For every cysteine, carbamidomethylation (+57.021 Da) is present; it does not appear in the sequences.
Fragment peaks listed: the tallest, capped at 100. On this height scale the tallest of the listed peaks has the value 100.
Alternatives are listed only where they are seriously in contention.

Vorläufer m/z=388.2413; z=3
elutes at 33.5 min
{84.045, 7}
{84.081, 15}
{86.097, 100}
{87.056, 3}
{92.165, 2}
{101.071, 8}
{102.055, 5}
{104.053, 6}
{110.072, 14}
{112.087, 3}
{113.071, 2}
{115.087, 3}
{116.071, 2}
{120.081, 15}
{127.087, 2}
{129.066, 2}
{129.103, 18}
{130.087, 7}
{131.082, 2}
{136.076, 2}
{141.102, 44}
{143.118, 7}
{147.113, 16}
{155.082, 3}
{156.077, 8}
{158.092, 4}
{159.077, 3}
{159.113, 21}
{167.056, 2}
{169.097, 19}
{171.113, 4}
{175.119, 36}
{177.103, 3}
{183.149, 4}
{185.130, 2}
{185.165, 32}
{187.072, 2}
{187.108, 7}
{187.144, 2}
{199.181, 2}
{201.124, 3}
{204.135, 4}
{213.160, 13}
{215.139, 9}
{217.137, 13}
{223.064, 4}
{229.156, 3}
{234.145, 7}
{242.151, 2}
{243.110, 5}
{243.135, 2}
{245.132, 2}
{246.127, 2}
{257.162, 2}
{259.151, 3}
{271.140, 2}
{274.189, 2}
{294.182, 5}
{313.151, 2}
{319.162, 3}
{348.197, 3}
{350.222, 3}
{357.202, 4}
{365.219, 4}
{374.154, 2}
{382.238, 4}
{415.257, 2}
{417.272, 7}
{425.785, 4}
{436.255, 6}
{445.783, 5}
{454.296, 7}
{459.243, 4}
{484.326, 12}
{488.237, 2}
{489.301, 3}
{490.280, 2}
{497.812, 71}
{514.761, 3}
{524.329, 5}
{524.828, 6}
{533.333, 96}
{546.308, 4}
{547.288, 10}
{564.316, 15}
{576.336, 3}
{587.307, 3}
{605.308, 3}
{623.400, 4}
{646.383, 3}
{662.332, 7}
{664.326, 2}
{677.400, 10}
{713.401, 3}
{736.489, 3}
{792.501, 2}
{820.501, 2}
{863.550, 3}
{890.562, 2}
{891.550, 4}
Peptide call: PASGPIRPIVR (almost certain)
Monoisotopic mass: 1161.6982 Da
Intensity explained: 57%
Bond coverage: 7 of 10
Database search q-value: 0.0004
Species: Mus musculus
Observed mass: 1161.702 Da
Labelled peaks:
175.119: y1
274.189: y2
484.326: y4
425.785: y7++
454.296: y8++
497.812: y9++
533.333: y10++
169.097: b2
313.151: b4
158.092: y1-NH3
257.162: y2-NH3
623.400: y5-NH3
736.489: y6-NH3
417.272: y7-NH3++
890.562: y8-NH3
445.783: y8-NH3++
489.301: y9-NH3++
524.329: y10-H2O++
141.102: a2
382.238: precursor-H2O+++
127.087: internal-GP-CO
131.082: internal-AS-CO
155.082: internal-GP
159.077: internal-AS
185.165: internal-IV-CO
213.160: internal-IV
86.097: imm(L/I)
112.087: imm(R-NH3)
524.828: y10-H2O++ iso1

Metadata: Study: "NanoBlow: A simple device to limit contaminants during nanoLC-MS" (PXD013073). Species sampled: Mus musculus. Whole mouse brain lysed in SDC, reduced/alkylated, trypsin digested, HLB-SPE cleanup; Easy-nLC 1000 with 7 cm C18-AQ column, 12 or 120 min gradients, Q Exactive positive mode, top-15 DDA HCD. The sample: material: brain tryptic digest; dose: 100 ng peptide injected. The sample was digested using trypsin. The measurements used Q Exactive as the mass spectrometer and HCD for fragmentation.